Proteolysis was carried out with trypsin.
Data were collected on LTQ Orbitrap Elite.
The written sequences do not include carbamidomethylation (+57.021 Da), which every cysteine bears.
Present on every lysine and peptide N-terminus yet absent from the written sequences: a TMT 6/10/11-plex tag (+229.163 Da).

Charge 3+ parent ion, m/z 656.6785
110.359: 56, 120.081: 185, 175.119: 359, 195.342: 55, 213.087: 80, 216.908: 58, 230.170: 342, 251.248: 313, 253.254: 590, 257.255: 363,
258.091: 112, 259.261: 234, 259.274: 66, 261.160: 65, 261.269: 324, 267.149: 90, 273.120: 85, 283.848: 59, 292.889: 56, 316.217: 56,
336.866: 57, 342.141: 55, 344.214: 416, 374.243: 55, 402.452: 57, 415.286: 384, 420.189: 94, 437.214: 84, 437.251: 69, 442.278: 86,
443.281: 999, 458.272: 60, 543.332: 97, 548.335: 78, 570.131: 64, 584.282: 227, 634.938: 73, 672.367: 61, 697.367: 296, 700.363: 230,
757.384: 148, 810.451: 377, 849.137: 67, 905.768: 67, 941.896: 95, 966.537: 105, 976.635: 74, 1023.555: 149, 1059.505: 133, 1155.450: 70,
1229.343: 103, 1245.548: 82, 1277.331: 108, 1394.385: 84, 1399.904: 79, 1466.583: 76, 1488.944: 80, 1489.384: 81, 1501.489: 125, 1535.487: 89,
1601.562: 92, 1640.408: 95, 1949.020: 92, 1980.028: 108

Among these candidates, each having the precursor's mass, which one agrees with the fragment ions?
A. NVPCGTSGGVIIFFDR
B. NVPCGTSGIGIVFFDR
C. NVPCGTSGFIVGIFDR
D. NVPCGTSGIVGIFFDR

Option: A; peptide: NVPCGTSGGVIIFFDR.

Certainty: secure
Matched peaks:
m/z 175.12: y1
m/z 437.21: y3
m/z 584.28: y4
m/z 697.37: y5
m/z 810.45: y6
m/z 966.54: y8
m/z 1023.56: y9
m/z 344.21: b1
m/z 443.28: b2
m/z 700.36: b4
m/z 757.38: b5
m/z 1059.51: b9
m/z 273.12: y2-17
m/z 420.19: y3-17
m/z 316.22: a1
m/z 415.29: a2
m/z 672.37: a4
m/z 258.09: int(PC)
m/z 261.16: int(IF)
m/z 374.24: int(IIF)
m/z 120.08: Imm-F
m/z 230.17: whole tag